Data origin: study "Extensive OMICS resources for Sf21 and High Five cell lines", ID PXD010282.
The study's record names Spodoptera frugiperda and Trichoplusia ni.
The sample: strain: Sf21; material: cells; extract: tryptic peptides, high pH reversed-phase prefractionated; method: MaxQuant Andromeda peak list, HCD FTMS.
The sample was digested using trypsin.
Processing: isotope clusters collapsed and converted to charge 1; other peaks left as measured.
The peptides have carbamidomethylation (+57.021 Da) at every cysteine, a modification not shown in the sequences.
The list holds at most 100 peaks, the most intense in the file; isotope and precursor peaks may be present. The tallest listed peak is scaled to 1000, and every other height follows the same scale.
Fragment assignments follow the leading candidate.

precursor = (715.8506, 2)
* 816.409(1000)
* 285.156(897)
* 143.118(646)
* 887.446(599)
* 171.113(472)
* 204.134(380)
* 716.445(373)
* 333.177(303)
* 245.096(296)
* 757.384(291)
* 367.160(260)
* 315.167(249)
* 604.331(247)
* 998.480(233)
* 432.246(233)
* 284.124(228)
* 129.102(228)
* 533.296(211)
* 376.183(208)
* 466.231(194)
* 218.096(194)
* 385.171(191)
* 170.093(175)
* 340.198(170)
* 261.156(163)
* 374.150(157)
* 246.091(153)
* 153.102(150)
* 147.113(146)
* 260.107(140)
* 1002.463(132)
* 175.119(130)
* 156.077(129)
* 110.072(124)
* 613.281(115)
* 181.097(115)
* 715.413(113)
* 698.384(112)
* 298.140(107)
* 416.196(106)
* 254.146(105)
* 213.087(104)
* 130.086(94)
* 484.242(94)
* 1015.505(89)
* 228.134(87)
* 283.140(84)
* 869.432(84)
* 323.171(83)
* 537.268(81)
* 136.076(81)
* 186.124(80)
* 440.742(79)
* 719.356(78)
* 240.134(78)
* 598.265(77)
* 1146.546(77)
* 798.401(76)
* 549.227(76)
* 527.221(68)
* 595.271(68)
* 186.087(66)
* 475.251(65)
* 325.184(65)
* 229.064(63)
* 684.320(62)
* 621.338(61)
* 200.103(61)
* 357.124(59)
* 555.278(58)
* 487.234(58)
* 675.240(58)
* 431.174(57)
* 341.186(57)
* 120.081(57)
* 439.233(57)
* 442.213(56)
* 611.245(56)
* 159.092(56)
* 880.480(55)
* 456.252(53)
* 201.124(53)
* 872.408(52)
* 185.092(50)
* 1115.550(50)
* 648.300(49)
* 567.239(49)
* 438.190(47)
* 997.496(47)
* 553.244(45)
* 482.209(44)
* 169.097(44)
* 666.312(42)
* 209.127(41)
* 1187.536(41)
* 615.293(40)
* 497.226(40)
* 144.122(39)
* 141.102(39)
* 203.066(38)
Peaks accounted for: 147.113 is y1, 204.134 is y2, 333.177 is y3, 432.246 is y4, 533.296 is y5, 604.331 is y6, 719.356 is y7, 816.409 is y8, 887.446 is y9, 1015.505 is y10, 1146.546 is y11, 171.113 is b2, 285.156 is b3, 416.196 is b4, 615.293 is b6, 129.102 is y1-H2O, 130.086 is y1-NH3, 186.124 is y2-H2O, 315.167 is y3-H2O, 798.401 is y8-H2O, 869.432 is y9-H2O, 997.496 is y10-H2O, 998.480 is y10-NH3, 153.102 is b2-H2O, 598.265 is b6-NH3, 143.118 is a2, 141.102 is int. AP-CO, 169.097 is int. AP, 185.092 is int. PD-CO, 200.103 is int. QA, 201.124 is int. TV, 213.087 is int. PD, 218.096 is int. NM-CO, 228.134 is int. LN, 246.091 is int. NM, 260.107 is int. MQ, 284.124 is int. APD, 374.150 is int. NMQ, 385.171 is int. PDAT, 484.242 is int. PDATV, 487.234 is int. LNMQ, 613.281 is int. PDATVE, 144.122 is a2 13C
Possible identities: {"GLNMQAPDATVEGK": "99%"}
Modified residues: none | Formula: C59H99N17O22S | Error: -0.3 ppm | Share of listed intensity explained: 61% | Backbone bonds with an ion: 12 of 13 | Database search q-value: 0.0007 | Measured neutral mass: 1429.687 Da | Order taken from the database: G1-L2